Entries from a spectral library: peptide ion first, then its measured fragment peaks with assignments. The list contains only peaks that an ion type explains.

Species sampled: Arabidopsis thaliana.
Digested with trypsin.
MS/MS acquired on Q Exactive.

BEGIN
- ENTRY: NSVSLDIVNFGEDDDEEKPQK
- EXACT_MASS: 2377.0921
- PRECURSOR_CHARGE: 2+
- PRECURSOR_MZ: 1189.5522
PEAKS
1550.655 : 100 y13+
1649.728 : 81 y14+
1289.547 : 69 y11+
372.223 : 64 y3+
1181.043 : 58 precursor-NH3++
616.294 : 36 b6+
1762.807 : 30 y15+
1039.477 : 24 y18++
301.150 : 23 b3+
1089.554 : 23 b10+
388.181 : 19 b4+
500.317 : 19 y4+
1533.640 : 19 y13-NH3+
758.403 : 17 y6+
811.419 : 17 b8-NH3+
370.172 : 17 b4-H2O+
711.361 : 17 b7-H2O+
283.139 : 16 b3-H2O+
729.375 : 15 b7+
873.424 : 15 y7+
1103.483 : 13 y9+
598.279 : 12 b6-H2O+
828.442 : 11 b8+
316.150 : 11 internal SLD
202.082 : 11 b2+
810.435 : 10 b8-H2O+
429.234 : 10 internal SLDI
226.118 : 9 internal PQ
629.359 : 9 y5+
995.962 : 8 y17++
483.252 : 7 b5-H2O+
415.216 : 7 internal VSLD
201.124 : 6 internal SL
174.088 : 5 a2+
712.353 : 4 b7-NH3+
354.212 : 4 y3-H2O+
599.264 : 4 b6-NH3+
END
Probability correct: 0.99

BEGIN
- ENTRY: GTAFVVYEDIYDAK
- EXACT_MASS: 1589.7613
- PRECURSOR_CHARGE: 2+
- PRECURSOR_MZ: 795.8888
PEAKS
1115.522 : 100 y9+
1016.456 : 81 y8+
1214.593 : 43 y10+
212.103 : 40 b3-H2O+
853.391 : 23 y7+
496.240 : 22 y4+
349.186 : 19 a4+
377.181 : 17 b4+
458.239 : 16 b5-H2O+
724.348 : 15 y6+
476.251 : 13 b5+
448.255 : 12 a5+
218.149 : 11 y2+
609.326 : 11 y5+
1361.660 : 11 y11+
408.140 : 11 internal YED
333.177 : 10 y3+
141.066 : 9 b2-H2O+
230.113 : 8 b3+
318.181 : 8 internal AFV
247.144 : 8 internal FV
557.312 : 7 b6-H2O+
507.206 : 7 internal VYED
392.182 : 5 internal VYE
521.224 : 5 internal YEDI
547.323 : 4 a6+
575.318 : 4 b6+
359.172 : 4 b4-H2O+
END
Probability correct: 0.99

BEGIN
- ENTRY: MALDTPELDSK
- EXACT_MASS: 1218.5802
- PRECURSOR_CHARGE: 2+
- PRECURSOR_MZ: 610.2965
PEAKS
904.423 : 100 y8+
1017.515 : 99 y9+
203.085 : 82 b2+
175.090 : 69 a2+
789.399 : 64 y7+
1088.549 : 41 y10+
455.214 : 30 internal PELD
234.144 : 23 y2+
886.407 : 22 y8-H2O+
462.257 : 18 y4+
217.082 : 16 internal DT
349.171 : 15 y3+
316.168 : 13 b3+
999.496 : 12 y9-H2O+
229.119 : 11 internal LD
201.123 : 10 internal LD-CO
591.302 : 10 y5+
227.103 : 9 internal PE
147.113 : 9 y1+
431.191 : 8 b4+
300.155 : 8 internal ALD
312.155 : 7 internal LDT-H2O
330.167 : 7 internal LDT
670.337 : 7 y6-H2O+
189.086 : 6 internal DT-CO
185.128 : 6 internal AL
395.201 : 6 y7++
END
Probability correct: 0.99

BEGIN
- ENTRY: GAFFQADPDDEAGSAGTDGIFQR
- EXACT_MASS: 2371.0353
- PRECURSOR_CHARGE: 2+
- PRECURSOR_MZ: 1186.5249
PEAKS
1635.715 : 100 y16+
1750.757 : 33 y17+
276.135 : 29 b3+
620.354 : 28 y5+
1821.784 : 28 y18+
1108.540 : 20 y11+
893.450 : 18 y8+
450.244 : 17 y3+
1179.574 : 16 y12+
964.483 : 13 y9+
423.202 : 13 b4+
1308.616 : 11 y13+
1423.639 : 9 y14+
737.327 : 8 b7+
1617.710 : 8 y16-H2O+
462.199 : 8 internal FQAD
395.208 : 7 a4+
622.294 : 7 b6+
551.265 : 6 b5+
315.129 : 6 internal QAD
1051.516 : 5 y10+
836.430 : 5 y7+
175.119 : 5 y1+
735.381 : 5 y6+
303.177 : 4 y2+
267.149 : 4 internal FF-CO
523.267 : 3 a5+
347.171 : 3 internal FQA
295.144 : 3 internal FF
328.113 : 3 internal DPD
494.243 : 2 internal AFFQ
809.369 : 2 y16-H2O++
1264.526 : 2 b12+
1040.445 : 2 y20-NH3++
200.103 : 2 internal QA
END
Probability correct: 0.99

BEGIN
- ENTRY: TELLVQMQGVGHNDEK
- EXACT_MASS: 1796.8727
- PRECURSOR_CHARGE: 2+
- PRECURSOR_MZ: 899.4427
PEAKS
344.180 : 100 b3+
1341.618 : 81 y12+
1242.547 : 78 y11+
1114.492 : 72 y10+
1225.525 : 69 y11-NH3+
855.389 : 67 y8+
231.097 : 66 b2+
457.264 : 53 b4+
699.302 : 50 y6+
966.425 : 33 y9-NH3+
727.853 : 25 y13++
784.392 : 25 y14++
890.424 : 22 precursor-H2O++
556.333 : 19 b5+
671.312 : 17 y12++
505.226 : 16 y4+
203.101 : 16 a2+
642.280 : 14 y5+
429.271 : 13 a4+
276.154 : 12 y2+
538.322 : 12 b5-H2O+
227.175 : 11 internal LL
798.365 : 10 y7+
258.143 : 10 y2-H2O+
837.381 : 8 y8-H2O+
341.215 : 8 internal LVQ
326.168 : 6 b3-H2O+
228.132 : 6 internal VQ
147.112 : 6 y1+
213.158 : 6 internal LV
END
Probability correct: 0.99